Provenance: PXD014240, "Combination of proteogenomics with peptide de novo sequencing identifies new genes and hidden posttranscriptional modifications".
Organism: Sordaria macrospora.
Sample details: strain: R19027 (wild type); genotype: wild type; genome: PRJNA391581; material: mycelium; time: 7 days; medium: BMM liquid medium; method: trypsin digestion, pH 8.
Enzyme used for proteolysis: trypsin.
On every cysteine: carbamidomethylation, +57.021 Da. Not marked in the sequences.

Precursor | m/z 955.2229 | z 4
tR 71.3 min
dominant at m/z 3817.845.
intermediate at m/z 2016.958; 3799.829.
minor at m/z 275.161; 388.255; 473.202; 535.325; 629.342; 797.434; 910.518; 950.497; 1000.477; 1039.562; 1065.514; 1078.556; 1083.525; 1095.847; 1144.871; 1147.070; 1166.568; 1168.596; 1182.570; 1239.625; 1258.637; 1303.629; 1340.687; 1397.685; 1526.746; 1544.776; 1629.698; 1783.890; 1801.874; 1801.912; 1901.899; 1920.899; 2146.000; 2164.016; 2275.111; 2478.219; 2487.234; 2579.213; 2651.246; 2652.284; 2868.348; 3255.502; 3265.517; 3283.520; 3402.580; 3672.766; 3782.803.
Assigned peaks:
y3	388.255
internal-PPYD	473.202
y4	535.325
b5	629.342
b7	797.434
b8	910.518
y8	950.497
y17-NH3^2+	1000.477
b9	1039.562
y9	1065.514
y10	1166.568
b10	1168.596
b11	1239.625
y11	1303.629
b12	1340.687
b13	1397.685
b14	1526.746
y13	1544.776
b16-H2O	1783.890
b16	1801.912
y16-H2O	1901.899
y17	2016.958
y18-H2O	2146.000
y18	2164.016
y19-NH3	2275.111
y21	2478.219
y22	2579.213
b23	2652.284
b25	2868.348
b29-H2O	3265.517
b29	3283.520
parent	3817.845
Likeliest peptide: RVEMIPALEEATGEKFPPYDQLHTDETNAFLQK
Chance of being right: 99%
Molecular formula: C170H261N43O55S
Bonds covered: 18 of 32
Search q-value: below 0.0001
Protein's organism: Sordaria macrospora
Measured neutral mass: 3816.862 Da
Residues whose order the peaks leave open: R1-I5, P6-A7, P17-D20, Q21-L22, E26-A29, L31-K33